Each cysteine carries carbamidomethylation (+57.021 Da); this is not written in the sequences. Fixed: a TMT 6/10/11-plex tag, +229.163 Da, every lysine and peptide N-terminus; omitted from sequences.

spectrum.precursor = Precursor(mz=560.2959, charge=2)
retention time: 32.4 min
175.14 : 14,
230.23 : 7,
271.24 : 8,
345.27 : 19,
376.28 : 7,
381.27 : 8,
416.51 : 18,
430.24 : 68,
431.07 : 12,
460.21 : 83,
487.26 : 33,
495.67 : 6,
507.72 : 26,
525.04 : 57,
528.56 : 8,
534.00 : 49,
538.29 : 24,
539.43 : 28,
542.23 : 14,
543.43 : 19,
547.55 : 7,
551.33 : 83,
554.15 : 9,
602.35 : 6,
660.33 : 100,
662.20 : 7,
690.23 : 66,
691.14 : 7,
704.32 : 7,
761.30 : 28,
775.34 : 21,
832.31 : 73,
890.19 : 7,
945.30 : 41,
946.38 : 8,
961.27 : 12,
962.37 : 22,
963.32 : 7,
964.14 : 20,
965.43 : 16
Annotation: 175.14 y_1, 345.27 b_1, 430.24 y_4, 431.07 y_4 isotope, 460.21 b_2, 542.23 y_5-NH3, 551.33 p-H2O++, 660.33 y_6, 662.20 a_4, 690.23 b_4, 691.14 b_4 isotope, 761.30 b_5, 775.34 y_7, 832.31 b_6, 945.30 b_7, 946.38 b_7 isotope
Match: DDTEAAIR - 0.99
Chemical formula: C43[13C]4H79N12[15N]O18
Theoretical neutral mass: 1118.5771 Da
Organism: Mus musculus
Order not shown by the fragments: T3-E4

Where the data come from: Sample origin: Mus musculus. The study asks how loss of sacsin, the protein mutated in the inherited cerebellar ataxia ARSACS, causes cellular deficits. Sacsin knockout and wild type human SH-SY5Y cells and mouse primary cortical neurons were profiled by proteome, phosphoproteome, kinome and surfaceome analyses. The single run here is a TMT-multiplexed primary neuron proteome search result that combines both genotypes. enzyme=trypsin. Fragmentation was carried out by CID. Fragments were measured at unit resolution, so match them within 0.5 m/z.